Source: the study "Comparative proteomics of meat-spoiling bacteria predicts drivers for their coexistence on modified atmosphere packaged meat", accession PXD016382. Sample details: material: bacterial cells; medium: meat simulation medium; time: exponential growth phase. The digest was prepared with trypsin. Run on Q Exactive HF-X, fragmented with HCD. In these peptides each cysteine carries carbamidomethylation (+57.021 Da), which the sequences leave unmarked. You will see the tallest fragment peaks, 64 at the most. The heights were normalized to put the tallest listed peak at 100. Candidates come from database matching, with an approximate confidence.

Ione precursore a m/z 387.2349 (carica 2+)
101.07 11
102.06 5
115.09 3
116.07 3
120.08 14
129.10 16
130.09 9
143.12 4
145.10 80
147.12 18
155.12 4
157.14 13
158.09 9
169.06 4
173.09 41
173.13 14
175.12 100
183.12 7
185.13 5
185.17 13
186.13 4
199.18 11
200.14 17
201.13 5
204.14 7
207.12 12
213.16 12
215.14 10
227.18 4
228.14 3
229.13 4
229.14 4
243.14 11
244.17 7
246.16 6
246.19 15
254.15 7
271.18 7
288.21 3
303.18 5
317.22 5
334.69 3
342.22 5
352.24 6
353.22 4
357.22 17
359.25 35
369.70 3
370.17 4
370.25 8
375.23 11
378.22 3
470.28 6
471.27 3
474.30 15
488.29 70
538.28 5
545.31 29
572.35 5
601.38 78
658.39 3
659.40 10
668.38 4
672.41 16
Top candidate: TAIELAR
How sure: 0.99
Monoisotopic mass: 772.4443 Da
Error: +14.1 ppm
Share of listed intensity explained: 56%
Bond coverage: 6 of 6
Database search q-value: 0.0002
Species: Brochothrix thermosphacta
Order not fixed by the main ion series: none
What each peak is:
y1 175.12
y2 246.16
y3 359.25
y4 488.29
y5 601.38
y6 672.41
b2 173.09
y1-NH3 158.09
y3-NH3 342.22
y4-H2O 470.28
a2 145.10
int AI-CO 157.14
int AI 185.13
int IE-CO 215.14
int IE 243.14
Imm-E 102.06